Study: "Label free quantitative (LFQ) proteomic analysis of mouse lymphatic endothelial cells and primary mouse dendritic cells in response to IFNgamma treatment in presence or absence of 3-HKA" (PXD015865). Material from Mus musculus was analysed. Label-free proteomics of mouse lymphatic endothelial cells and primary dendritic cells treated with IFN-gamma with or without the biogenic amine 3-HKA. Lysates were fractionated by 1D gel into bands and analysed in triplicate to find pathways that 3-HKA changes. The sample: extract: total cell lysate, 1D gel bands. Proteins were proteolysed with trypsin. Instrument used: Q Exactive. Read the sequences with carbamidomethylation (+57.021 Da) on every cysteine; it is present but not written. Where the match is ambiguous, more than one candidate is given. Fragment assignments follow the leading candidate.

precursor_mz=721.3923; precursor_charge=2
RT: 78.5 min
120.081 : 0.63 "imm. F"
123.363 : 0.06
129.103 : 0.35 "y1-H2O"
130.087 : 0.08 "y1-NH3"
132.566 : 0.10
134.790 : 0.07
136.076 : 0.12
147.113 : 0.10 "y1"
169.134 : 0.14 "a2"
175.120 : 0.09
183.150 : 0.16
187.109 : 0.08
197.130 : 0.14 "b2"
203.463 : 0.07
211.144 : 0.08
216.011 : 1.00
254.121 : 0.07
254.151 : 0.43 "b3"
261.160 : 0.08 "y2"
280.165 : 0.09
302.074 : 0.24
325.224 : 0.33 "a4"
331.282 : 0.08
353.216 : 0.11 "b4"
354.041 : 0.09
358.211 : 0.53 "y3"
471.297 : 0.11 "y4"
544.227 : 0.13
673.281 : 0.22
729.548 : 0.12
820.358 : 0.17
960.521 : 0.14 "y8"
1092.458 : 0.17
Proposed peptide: [+26.0157]-LGGVEFNIDLPNK
Assignment confidence: 85%
Calculated mass: 1440.7613 Da
Precursor error: +6.1 ppm
Matched intensity: 50%
Bonds covered: 8 of 12
Species: Mus musculus